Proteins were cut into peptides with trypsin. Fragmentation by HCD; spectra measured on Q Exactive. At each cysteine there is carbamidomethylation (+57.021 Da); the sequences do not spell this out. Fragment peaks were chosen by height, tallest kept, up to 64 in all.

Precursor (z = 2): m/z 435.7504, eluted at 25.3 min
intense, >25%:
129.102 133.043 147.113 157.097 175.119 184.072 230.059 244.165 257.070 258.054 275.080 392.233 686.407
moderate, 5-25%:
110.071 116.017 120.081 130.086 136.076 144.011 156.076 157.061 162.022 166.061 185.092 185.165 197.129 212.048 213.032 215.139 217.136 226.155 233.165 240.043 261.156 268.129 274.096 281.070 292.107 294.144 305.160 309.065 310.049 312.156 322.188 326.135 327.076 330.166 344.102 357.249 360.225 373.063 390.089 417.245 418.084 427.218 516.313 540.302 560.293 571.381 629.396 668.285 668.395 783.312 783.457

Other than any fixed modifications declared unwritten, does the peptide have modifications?
Yes, record formylation on S3.

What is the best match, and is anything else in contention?
SPS(+27.99)TLLPK
Estimated confidence: 85%
Close rivals: something unlisted (15%)

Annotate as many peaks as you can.
244.165 y2, 392.233 y7++, 157.097 a2, 686.407 y6, 129.102 y1-H2O, 147.113 y1, 185.092 b2, 427.218 internal PS(+27.99)TL, 226.155 y2-H2O, 312.156 internal S(+27.99)TL-H2O, 357.249 y3, 571.381 y5, 130.086 y1-NH3, 668.395 y6-H2O, 540.302 internal PS(+27.99)TLL, 330.166 internal S(+27.99)TL, 783.457 y7

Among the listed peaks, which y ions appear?
y1, y2, y3, y5, y6 and y7.

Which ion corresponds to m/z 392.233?
You are looking at y7++ at m/z 392.233, which corresponds to the last 7 residues (PSTLLPK), charge 2+.

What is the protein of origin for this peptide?
Microtubule-associated protein 4 (MAP4, P27816), residues 825 to 832.